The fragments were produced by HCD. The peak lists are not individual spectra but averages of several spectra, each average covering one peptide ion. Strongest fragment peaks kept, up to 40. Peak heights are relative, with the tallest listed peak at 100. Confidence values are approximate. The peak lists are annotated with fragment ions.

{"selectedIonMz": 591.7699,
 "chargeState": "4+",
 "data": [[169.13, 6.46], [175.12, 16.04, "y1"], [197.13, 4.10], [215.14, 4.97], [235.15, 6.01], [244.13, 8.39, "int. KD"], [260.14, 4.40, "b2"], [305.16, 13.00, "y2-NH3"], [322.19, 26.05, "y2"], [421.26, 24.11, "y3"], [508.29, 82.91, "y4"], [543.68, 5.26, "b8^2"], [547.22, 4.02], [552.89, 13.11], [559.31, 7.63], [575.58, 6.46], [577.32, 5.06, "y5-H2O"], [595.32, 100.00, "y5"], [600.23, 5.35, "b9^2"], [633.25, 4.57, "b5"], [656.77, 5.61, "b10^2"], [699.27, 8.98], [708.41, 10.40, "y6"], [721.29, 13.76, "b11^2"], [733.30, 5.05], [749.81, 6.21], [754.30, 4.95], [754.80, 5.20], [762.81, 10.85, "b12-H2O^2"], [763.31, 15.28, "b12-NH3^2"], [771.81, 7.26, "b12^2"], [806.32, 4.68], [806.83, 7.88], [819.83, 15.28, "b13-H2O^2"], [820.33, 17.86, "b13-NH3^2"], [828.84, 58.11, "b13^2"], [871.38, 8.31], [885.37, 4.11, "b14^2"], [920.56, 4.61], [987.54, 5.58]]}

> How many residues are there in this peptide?
19 residues in total.

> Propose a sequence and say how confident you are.
1. MKDEEWNDIIETNLSSVFR, carrying a potassium ion in place of a proton (+37.956 Da) at an undetermined site | 99%

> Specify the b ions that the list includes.
b2, b5, b8, b9, b10, b11, b12, b13 and b14.

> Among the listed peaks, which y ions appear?
y1, y2, y3, y4, y5 and y6.

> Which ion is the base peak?
It is y5 at m/z 595.32: the last 5 residues (SSVFR), charge 1+.

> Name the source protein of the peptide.
3-oxoacyl-[acyl-carrier-protein] reductase FabG (fabG, P0AEK2), residues 98 to 116.